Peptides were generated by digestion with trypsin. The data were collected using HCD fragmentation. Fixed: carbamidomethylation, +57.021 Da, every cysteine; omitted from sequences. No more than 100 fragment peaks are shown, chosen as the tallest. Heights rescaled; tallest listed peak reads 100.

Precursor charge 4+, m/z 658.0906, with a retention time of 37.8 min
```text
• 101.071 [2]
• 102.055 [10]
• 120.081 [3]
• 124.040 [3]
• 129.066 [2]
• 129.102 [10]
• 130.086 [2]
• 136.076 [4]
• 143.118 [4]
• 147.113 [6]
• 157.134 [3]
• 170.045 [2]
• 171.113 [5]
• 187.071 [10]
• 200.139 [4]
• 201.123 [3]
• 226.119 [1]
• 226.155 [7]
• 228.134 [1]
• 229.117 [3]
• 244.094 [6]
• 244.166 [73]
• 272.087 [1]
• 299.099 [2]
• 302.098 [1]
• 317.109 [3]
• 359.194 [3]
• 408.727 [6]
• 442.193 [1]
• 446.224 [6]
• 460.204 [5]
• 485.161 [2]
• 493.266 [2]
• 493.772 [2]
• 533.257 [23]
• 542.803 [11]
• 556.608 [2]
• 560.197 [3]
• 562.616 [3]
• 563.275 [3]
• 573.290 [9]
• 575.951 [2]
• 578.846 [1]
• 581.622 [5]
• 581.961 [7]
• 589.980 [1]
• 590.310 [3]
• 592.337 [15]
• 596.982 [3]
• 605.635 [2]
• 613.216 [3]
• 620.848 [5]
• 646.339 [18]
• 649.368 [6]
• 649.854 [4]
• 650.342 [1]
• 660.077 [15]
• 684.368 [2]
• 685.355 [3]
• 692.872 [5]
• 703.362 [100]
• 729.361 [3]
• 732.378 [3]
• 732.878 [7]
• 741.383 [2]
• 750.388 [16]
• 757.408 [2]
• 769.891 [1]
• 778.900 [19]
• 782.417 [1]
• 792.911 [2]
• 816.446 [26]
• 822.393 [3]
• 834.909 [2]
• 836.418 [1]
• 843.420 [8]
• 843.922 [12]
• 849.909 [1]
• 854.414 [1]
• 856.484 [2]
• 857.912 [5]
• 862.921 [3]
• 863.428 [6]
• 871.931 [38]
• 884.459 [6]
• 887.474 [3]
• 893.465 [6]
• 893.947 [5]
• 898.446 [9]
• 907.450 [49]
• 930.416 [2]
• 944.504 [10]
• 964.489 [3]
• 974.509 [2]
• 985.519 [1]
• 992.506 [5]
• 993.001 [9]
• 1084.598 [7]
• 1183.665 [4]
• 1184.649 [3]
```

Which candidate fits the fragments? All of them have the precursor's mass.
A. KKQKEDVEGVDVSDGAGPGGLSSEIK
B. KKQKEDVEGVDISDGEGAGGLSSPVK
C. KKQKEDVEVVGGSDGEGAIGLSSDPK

It's C: KKQKEDVEVVGGSDGEGAIGLSSDPK. Looking at matched b and y ions, we get 12 for A, 7 for B and 28 for C.

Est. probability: 0.99
Ion assignments: 147.11 [y1], 244.17 [y2], 359.19 [y3], 446.22 [y4], 533.26 [y5], 646.34 [y6], 703.36 [y7], 816.45 [y8], 408.73 [y8(2+)], 887.47 [y9], 944.50 [y10], 129.10 [b2(2+)], 856.48 [b7], 493.27 [b8(2+)], 1084.60 [b9], 542.80 [b9(2+)], 1183.67 [b10], 592.34 [b10(2+)], 620.85 [b11(2+)], 692.87 [b13(2+)], 750.39 [b14(2+)], 778.90 [b15(2+)], 843.42 [b16(2+)], 562.62 [b16(3+)], 871.93 [b17(2+)], 581.62 [b17(3+)], 907.45 [b18(2+)], 992.51 [b20(2+)], 130.09 [y1-17], 226.16 [y2-18], 685.36 [y7-18], 684.37 [b13-17(2+)], 741.38 [b14-18(2+)], 769.89 [b15-18(2+)], 834.91 [b16-17(2+)], 862.92 [b17-18(2+)], 898.45 [b18-18(2+)], 129.07 [internal GA], 143.12 [internal IG-28], 171.11 [internal IG], 187.07 [internal GE], 201.12 [internal LS], 229.12 [internal VE], 244.09 [internal GEG], 302.10 [internal DGE], 317.11 [internal GGSD], 101.07 [imm Q], 102.06 [imm E], 493.77 [b8(2+) isotope], 581.96 [b17(3+) isotope], 843.92 [b16(2+) isotope], 863.43 [b17-18(2+) isotope], 993.00 [b20(2+) isotope]